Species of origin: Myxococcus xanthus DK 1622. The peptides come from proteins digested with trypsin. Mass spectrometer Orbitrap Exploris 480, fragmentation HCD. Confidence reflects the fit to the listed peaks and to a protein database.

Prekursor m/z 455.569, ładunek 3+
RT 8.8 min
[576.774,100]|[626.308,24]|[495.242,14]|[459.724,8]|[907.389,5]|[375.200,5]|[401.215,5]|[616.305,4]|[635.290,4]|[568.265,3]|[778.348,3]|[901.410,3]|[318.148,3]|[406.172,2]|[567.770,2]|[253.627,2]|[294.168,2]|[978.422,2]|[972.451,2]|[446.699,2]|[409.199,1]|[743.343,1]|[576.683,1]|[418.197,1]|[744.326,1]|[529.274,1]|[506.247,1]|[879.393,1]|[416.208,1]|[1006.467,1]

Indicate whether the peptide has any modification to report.
None to report.

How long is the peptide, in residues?
Length: 12 residues.

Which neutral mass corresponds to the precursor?
From (m/z − 1.00728) × 3 we get 1363.685 Da.

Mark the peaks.
375.20 y3, 416.21 y7++, 459.72 y8++, 495.24 y9++, 567.77 y10-H2O++, 568.27 y10-NH3++, 576.77 y10++, 626.31 y11++, 743.34 y6-NH3, 901.41 y8-NH3, 972.45 y9-NH3

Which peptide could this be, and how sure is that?
1. IVYASANRDEAR - 0.99
Likely co-fragmented peptide: RHPDELSQPER [z=3] - 294.17 b2, 401.22 y3, 506.25 b4, 529.27 y4, 616.31 y5, 635.29 b5